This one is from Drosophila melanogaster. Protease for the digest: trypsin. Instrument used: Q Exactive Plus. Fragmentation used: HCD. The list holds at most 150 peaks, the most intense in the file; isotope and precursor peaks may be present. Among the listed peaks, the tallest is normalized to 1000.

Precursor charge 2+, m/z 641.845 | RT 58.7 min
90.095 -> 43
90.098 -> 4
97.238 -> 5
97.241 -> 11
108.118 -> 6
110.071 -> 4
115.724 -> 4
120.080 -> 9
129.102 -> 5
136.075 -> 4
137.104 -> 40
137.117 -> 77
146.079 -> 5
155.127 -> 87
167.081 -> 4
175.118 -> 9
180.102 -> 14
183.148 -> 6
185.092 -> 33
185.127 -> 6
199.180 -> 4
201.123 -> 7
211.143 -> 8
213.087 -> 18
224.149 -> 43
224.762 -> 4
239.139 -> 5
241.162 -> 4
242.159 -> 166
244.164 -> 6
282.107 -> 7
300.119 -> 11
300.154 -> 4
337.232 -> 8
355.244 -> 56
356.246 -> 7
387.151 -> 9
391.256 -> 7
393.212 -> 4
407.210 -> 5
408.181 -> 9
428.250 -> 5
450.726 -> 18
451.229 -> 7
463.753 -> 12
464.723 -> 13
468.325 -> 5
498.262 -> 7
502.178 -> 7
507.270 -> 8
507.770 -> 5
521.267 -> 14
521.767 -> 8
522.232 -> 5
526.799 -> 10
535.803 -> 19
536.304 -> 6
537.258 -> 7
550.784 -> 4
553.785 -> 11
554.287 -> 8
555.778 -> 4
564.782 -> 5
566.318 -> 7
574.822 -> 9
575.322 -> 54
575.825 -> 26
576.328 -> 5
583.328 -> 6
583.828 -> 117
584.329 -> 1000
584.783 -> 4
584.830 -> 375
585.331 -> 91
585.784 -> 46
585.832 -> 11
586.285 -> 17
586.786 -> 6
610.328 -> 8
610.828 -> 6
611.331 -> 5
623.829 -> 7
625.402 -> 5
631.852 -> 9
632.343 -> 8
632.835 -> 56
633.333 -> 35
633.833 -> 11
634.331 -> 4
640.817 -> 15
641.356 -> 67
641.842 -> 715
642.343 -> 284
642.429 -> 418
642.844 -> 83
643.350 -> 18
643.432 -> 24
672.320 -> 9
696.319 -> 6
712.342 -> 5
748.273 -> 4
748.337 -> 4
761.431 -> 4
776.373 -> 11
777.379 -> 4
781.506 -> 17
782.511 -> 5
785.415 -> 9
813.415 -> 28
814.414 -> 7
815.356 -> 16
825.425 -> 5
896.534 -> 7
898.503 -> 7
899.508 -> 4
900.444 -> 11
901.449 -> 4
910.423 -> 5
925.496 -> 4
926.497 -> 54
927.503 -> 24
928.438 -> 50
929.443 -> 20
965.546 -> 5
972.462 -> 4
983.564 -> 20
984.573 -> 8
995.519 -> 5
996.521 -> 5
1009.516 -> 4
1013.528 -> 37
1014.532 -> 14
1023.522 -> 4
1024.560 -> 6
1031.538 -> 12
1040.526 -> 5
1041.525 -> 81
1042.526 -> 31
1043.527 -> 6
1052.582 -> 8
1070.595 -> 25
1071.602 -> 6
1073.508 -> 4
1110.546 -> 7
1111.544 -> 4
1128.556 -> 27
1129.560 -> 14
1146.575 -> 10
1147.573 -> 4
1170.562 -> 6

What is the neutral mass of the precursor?
It comes to 1281.675 Da, via (m/z − 1.00728) × 2.

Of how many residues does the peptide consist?
Its length is 11 residues.

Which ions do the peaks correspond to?
mz,ion
155.127,y_1
242.159,y_2
355.244,y_3
468.325,y_4
781.506,y_6
391.256,y_6^2
896.534,y_7
983.564,y_8
1070.595,y_9
535.803,y_9^2
584.329,y_10^2
213.087,b_2
300.119,b_3
387.151,b_4
502.178,b_5
815.356,b_7
408.181,b_7^2
928.438,b_8
464.723,b_8^2
1041.525,b_9
521.267,b_9^2
1128.556,b_10
564.782,b_10^2
137.117,y_1-H2O
224.149,y_2-H2O
337.232,y_3-H2O
965.546,y_8-H2O
1052.582,y_9-H2O
526.799,y_9-H2O^2
575.322,y_10-H2O^2
282.107,b_3-H2O
910.423,b_8-H2O
1023.522,b_9-H2O
1110.546,b_10-H2O
555.778,b_10-H2O^2
185.092,a_2
900.444,a_8
1013.528,a_9
632.835,prec-H2O^2
641.842,prec^2
201.123,internal-LS
120.080,Imm-F
356.246,y_3 13C
521.767,b_9^2 13C
536.304,y_9^2 13C
575.825,y_10-H2O^2 13C
576.328,y_10-H2O^2 13C2
584.830,y_10^2 13C
585.331,y_10^2 13C2
585.832,y_10^2 13C3
633.333,prec-H2O^2 13C
633.833,prec-H2O^2 13C2
634.331,prec-H2O^2 13C3
642.343,prec^2 13C
642.844,prec^2 13C2
643.350,prec^2 13C3
782.511,y_6 13C
901.449,a_8 13C
929.443,b_8 13C
984.573,y_8 13C
1014.532,a_9 13C
1042.526,b_9 13C
1043.527,b_9 13C2
1071.602,y_9 13C
1111.544,b_10-H2O 13C
1129.560,b_10 13C

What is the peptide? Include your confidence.
DPSSDR(+10.01)FILSK(+8.01)
Estimated probability: 99%

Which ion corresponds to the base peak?
mz=584.329; ion=y_10^2; description=the last 10 residues (PSSDRFILSK), charge 2+

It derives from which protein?
transketolase (Tkt, Q9VHN7), residues 64 to 74.

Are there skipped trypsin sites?
Count: 0.